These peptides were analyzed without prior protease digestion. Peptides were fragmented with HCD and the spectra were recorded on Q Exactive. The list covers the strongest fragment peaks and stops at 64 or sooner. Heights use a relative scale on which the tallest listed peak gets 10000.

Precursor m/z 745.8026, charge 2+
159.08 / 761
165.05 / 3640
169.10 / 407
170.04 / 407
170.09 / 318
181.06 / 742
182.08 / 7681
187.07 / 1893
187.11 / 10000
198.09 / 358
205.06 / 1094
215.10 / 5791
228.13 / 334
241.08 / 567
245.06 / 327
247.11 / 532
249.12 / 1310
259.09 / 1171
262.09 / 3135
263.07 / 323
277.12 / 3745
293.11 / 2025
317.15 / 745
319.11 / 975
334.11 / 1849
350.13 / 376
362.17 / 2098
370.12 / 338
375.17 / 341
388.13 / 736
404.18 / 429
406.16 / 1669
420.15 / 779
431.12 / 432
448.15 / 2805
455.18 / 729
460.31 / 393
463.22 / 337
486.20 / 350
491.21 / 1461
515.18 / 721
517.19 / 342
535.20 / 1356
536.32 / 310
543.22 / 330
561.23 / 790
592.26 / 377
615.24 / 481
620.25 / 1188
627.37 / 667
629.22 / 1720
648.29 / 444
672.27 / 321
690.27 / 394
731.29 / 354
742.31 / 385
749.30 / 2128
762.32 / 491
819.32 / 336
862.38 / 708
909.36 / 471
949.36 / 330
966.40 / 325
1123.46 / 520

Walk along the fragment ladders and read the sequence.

The precursor m/z of 745.8026 at charge 2+ translates to a neutral mass of 1489.591 Da.

Reading the y ions from the C-terminus, with water plus a proton (19.018) as the start:
y1 182.08: +163.06 = Y
y? 515.18: +333.10 = a gap, perhaps M(+15.99) + W
y? 629.22: +114.04 = N
y? 742.31: +113.09 = L/I
Spacing between the final y ion and MH+: 748.29 = an unresolved gap

b series from the N-terminal end, starting value H+ (1.007):
b2 215.10: +214.09 = a gap, perhaps D + V
b3 362.17: +147.07 = F
b4 491.21: +129.04 = E
b5 620.25: +129.04 = E
b6 749.30: +129.05 = E
b7 862.38: +113.08 = L/I
b9 1123.46: +261.08 = a gap, perhaps M(+15.99) + N
Whole peptide (MH+, less water) minus the last b ion: 349.13 = a gap, perhaps W + Y

b 1123.46 plus y 515.18 differs from the neutral mass plus two protons by 147.03 = M(+15.99)
b 1123.46 plus y 182.08 differs from the neutral mass plus two protons by 186.07 = a gap, perhaps W, or A + D, or E + G

The steps fix <gap 214.09>FEEELNM(ox)<gap 186.07>Y, where a mass stands for residues that they leave open. L stands for leucine or isoleucine, which have the same mass.

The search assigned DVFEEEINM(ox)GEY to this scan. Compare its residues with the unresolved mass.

214.09 = DV (calculated 214.095)
186.07 = GE (calculated 186.064)
Its calculated mass is 1489.592 Da, and the precursor gives 1489.591.

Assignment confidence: firm, 99%
Labelled peaks:
- y1, 182.08
- y4, 515.18
- y5, 629.22
- y6, 742.31
- b2, 215.10
- b3, 362.17
- b4, 491.21
- b5, 620.25
- b6, 749.30
- b7, 862.38
- b9, 1123.46
- y2-H2O, 293.11
- y3-H2O, 350.13
- b6-H2O, 731.29
- a2, 187.11
- a4, 463.22
- a5, 592.26
- internal GE-CO, 159.08
- internal GE, 187.07
- internal M(ox)G, 205.06
- internal IN, 228.13
- internal EE-H2O, 241.08
- internal FE-CO, 249.12
- internal EE, 259.09
- internal NM(ox), 262.09
- internal FE, 277.12
- internal NM(ox)G, 319.11
- internal M(ox)GE, 334.11
- internal EEE-H2O, 370.12
- internal INM(ox), 375.17
- internal EEE, 388.13
- internal FEE, 406.16
- internal NM(ox)GE, 448.15
- internal FEEE, 535.20